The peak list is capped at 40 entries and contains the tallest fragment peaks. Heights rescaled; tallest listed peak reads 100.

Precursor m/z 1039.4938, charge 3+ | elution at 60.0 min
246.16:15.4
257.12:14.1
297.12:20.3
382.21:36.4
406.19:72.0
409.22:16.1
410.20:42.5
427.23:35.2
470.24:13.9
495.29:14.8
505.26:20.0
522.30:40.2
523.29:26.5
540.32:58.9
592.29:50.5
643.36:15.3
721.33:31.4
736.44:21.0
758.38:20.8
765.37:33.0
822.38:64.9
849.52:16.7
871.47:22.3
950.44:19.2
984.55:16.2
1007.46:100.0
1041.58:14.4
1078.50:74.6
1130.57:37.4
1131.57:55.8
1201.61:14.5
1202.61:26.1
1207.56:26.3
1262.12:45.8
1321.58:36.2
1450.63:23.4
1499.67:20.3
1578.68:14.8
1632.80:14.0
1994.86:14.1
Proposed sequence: QQGLIPVLC[Carbamidomethyl]IGETEQENEAGQTESVC[Carbamidomethyl]AR - confident, 99%
Modified residues: carbamidomethylation on C9 and carbamidomethylation on C26
Theoretical neutral mass: 3115.4550 Da
Mass error: +1.5 ppm
Matched intensity: 67%
Backbone bonds with an ion: 18 of 27
Taxon: Photorhabdus laumondii
Annotation:
246.16:15.4 "y2"
257.12:14.1 "b2"
297.12:20.3 "b3-NH3"
382.21:36.4 "n/a"
406.19:72.0 "y3"
409.22:16.1 "b4-H2O"
410.20:42.5 "b4-NH3"
427.23:35.2 "b4"
470.24:13.9 "internal-PVLC[Carbamidomethyl]"
495.29:14.8 "n/a"
505.26:20.0 "y4"
522.30:40.2 "b5-H2O"
523.29:26.5 "b5-NH3"
540.32:58.9 "b5"
592.29:50.5 "y5"
643.36:15.3 "n/a"
721.33:31.4 "y6"
736.44:21.0 "b7"
758.38:20.8 "n/a"
765.37:33.0 "n/a"
822.38:64.9 "y7"
849.52:16.7 "b8"
871.47:22.3 "n/a"
950.44:19.2 "y8"
984.55:16.2 "n/a"
1007.46:100.0 "y9"
1041.58:14.4 "n/a"
1078.50:74.6 "y10"
1130.57:37.4 "n/a"
1131.57:55.8 "n/a"
1201.61:14.5 "n/a"
1202.61:26.1 "n/a"
1207.56:26.3 "n/a"
1262.12:45.8 "n/a"
1321.58:36.2 "y12"
1450.63:23.4 "y13"
1499.67:20.3 "n/a"
1578.68:14.8 "y14"
1632.80:14.0 "n/a"
1994.86:14.1 "y18"

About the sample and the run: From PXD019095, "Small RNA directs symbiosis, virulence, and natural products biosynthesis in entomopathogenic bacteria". The sample was taken from Photorhabdus laumondii. The proteins had been digested by trypsin. Instrument | Q Exactive.